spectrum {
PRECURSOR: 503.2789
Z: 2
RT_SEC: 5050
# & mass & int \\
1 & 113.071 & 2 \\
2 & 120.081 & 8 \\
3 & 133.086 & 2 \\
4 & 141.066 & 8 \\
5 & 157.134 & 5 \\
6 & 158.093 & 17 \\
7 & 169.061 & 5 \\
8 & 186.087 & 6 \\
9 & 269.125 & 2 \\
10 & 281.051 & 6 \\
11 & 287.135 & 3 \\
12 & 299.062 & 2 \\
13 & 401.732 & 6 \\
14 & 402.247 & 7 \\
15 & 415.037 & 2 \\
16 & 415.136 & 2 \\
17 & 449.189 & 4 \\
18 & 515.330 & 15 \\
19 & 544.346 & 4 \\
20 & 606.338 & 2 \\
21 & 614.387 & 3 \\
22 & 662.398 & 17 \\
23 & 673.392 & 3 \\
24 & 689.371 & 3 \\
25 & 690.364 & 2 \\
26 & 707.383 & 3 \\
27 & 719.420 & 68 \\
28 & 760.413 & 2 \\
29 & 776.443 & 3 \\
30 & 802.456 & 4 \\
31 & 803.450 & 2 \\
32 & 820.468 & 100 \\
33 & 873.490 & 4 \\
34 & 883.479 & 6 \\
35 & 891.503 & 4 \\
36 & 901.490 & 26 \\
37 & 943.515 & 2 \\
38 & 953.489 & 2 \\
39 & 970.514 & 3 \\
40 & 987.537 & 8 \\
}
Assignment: NATGFLRNL
Confidence in the match: confident, 99%
Modifications: none | Bond coverage: 7 of 8 | Protein's organism: Homo sapiens | Neutral mass: 1004.543 Da
Explained peaks: 120.08 [immonium F], 158.09 [a2+], 169.06 [b2-NH3+], 186.09 [b2+], 269.13 [b3-H2O+], 287.14 [b3+], 401.73 [y7-H2O++], 402.25 [y3+], 515.33 [y4+], 662.40 [y5+], 719.42 [y6+], 760.41 [b7+], 802.46 [y7-H2O+], 820.47 [y7+], 873.49 [y8-H2O+], 891.50 [y8+]

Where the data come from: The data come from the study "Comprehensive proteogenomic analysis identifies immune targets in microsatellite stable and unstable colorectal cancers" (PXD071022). Species: Homo sapiens. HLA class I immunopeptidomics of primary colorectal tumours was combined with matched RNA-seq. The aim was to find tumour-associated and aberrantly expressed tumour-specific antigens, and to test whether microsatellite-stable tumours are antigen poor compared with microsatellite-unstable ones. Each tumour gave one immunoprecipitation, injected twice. Recorded for this sample: material: primary tumor tissue (colon); clinical group: colorectal adenocarcinoma; extract: HLA class I peptides (W6/32 immunoprecipitation). Keep in mind that nobody digested this sample with a protease before measuring it. The instrument used was Orbitrap Ascend.